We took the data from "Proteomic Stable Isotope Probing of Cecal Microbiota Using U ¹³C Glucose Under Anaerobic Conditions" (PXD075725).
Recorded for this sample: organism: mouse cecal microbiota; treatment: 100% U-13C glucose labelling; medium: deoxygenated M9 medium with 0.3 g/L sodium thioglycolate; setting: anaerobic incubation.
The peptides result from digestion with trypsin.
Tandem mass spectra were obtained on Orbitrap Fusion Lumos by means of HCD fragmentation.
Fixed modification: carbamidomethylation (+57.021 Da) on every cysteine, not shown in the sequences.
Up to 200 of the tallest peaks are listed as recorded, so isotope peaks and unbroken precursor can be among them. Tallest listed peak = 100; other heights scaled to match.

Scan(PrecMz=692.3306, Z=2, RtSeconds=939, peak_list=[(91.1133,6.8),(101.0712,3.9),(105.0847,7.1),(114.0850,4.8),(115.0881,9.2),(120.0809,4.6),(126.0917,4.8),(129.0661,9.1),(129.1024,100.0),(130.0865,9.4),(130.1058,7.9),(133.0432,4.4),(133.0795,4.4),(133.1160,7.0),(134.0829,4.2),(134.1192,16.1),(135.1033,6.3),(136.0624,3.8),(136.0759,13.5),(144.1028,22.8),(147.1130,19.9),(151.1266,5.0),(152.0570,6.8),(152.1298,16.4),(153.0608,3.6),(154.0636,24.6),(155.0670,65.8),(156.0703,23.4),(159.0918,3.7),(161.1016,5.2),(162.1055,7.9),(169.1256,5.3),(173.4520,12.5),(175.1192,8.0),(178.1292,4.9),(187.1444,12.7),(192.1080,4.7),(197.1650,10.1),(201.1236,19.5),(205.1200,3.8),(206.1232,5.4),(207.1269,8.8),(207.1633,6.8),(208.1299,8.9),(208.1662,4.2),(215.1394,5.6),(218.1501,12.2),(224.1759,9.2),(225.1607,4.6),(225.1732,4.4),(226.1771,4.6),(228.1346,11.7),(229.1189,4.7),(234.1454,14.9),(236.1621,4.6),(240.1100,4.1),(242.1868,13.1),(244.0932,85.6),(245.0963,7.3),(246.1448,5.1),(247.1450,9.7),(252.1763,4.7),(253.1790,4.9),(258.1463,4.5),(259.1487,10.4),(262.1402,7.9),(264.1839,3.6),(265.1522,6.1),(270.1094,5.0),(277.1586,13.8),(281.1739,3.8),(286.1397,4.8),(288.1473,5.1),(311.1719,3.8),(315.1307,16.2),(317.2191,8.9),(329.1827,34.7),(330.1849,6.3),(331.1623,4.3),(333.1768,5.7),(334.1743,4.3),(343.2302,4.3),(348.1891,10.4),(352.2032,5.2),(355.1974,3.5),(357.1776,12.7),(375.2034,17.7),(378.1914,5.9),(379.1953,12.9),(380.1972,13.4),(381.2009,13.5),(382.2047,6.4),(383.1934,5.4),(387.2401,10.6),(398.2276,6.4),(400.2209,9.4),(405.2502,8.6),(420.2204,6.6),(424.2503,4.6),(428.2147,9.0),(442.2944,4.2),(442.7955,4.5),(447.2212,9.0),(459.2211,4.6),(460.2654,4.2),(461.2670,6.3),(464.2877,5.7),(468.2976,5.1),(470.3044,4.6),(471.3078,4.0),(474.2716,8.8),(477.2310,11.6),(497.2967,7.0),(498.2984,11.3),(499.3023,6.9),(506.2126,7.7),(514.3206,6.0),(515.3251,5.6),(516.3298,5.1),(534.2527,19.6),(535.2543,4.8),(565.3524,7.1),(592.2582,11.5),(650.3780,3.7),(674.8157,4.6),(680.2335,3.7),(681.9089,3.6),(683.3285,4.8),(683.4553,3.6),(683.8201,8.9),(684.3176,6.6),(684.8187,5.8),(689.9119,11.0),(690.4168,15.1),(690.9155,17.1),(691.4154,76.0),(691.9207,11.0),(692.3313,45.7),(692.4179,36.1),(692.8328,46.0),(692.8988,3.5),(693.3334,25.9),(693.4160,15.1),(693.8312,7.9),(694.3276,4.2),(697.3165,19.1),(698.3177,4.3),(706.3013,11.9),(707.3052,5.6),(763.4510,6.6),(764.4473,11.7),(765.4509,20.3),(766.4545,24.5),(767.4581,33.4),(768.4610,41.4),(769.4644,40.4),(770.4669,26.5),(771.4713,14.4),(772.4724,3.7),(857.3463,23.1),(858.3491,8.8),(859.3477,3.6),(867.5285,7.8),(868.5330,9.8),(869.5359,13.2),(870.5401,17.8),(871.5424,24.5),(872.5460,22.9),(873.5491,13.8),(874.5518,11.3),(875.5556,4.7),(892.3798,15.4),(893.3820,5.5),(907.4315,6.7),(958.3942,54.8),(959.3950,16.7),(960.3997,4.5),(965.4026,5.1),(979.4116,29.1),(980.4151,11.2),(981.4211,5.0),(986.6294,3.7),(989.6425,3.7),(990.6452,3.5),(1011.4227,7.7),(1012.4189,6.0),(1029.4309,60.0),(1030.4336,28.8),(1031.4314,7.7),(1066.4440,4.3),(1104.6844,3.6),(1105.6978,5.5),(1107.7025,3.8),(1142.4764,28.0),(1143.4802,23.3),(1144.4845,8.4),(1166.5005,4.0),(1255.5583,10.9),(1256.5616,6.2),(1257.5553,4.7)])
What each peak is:
| m/z | ion |
|---|---|
| 147.11 | y1 |
| 234.15 | y2 |
| 348.19 | y3 |
| 477.23 | y4 |
| 592.26 | y5 |
| 706.30 | y6 |
| 892.38 | y7 |
| 979.41 | y8 |
| 1142.48 | y9 |
| 1255.56 | y10 |
| 242.19 | b2 |
| 405.25 | b3 |
| 907.43 | b7 |
| 129.10 | y1-H2O |
| 130.09 | y1-NH3 |
| 331.16 | y3-NH3 |
| 459.22 | y4-H2O |
| 224.18 | b2-H2O |
| 225.16 | b2-NH3 |
| 387.24 | b3-H2O |
| 474.27 | b4-H2O |
| 683.33 | precursor-H2O²⁺ |
| 683.82 | precursor-NH3²⁺ |
| 692.33 | precursor²⁺ |
| 136.08 | Y immonium |
| 159.09 | W immonium |
| 130.11 | y1-H2O 13C |
| 684.32 | precursor-NH3²⁺ 13C |
| 684.82 | precursor-NH3²⁺ 13C2 |
| 692.83 | precursor²⁺ 13C |
| 693.33 | precursor²⁺ 13C2 |
| 693.83 | precursor²⁺ 13C3 |
| 707.31 | y6 13C |
| 893.38 | y7 13C |
| 980.42 | y8 13C |
| 981.42 | y8 13C2 |
| 1143.48 | y9 13C |
| 1144.48 | y9 13C2 |
| 1256.56 | y10 13C |
| 1257.56 | y10 13C2 |
Putative peptide: KLYSWNDENSK (almost certain)
Calculated monoisotopic mass: 1382.6466 Da
Precursor error: +0.0 ppm
Neutral mass: 1382.647 Da
Order not shown by the fragments: none
Apparently also in the isolation window: AGDIATCYSNADK [z=2] - b2 129.07, b3 244.09, y2 262.14, y3 333.18, b4 357.18, b5 428.21, y4 447.22, y5 534.25, y6 697.32, y7 857.35, y8 958.39, y9 1029.43